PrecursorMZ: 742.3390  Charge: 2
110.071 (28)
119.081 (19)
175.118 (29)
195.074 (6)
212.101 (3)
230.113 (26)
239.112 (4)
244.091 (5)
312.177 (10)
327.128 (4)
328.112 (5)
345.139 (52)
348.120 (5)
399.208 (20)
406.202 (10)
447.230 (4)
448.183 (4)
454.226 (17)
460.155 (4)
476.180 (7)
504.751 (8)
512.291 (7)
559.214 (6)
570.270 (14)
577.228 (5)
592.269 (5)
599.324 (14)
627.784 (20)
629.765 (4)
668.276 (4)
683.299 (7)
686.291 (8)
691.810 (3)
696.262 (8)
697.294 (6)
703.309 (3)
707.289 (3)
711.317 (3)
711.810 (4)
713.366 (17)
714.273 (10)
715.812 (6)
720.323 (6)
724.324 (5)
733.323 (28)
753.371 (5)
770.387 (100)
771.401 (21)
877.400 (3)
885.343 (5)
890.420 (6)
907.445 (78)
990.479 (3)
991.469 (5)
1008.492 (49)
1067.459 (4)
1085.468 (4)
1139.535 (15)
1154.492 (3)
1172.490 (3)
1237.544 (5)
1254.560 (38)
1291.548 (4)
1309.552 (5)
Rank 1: TQDMTHGNSLSHR
Match confidence: 0.99
Protein match: Large ribosomal subunit protein uL3 (rplC, Q9KNY4)
Annotated peaks: y1+ +R (175.118) | y2+ +H (312.177) | y3+ +S (399.208) | y4+ +L (512.291) | y5+ +S (599.324) | y6+ +N (713.366) | y7+ +G (770.387) | y8+ +H (907.445) | y8++ (454.226) | y9+ +T (1008.492) | y9++ (504.751) | y10+ +M (1139.535) | y10++ (570.270) | y11+ +D (1254.560) | y11++ (627.784) | y12++ +Q (691.810) | b2+ +TQ (230.113) | b3+ +D (345.139) | b4+ +M (476.180) | b5+ +T (577.228) | b8+ +HGN (885.343) | b10+ +SL (1085.468) | b11+ +S (1172.490) | b12+ +H (1309.552) | y8-NH3+ (890.420) | y9-H2O+ (990.479) | y9-NH3+ (991.469) | y12-NH3++ (683.299) | b2-H2O+ (212.101) | b3-H2O+ (327.128) | b3-NH3+ (328.112) | b5-H2O+ (559.214) | b10-H2O+ (1067.459) | b11-H2O+ (1154.492) | b12-H2O+ (1291.548) | a4+ (448.183) | int TH (239.112) | int QD (244.091) | int DMT (348.120) | immonium H (110.071)

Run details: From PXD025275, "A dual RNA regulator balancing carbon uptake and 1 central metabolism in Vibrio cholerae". Sampled organism(s): Vibrio cholerae O1 biovar El Tor str. N16961. Sample details: material: cell lysate immunoprecipitate; genotype: wild type with SPA-tagged vcdP over-expression plasmid; treatment: anti-FLAG pull-down; medium: LB; time: mid-log phase. The digesting enzyme was trypsin. Fragmentation: HCD; instrument: Q Exactive Plus.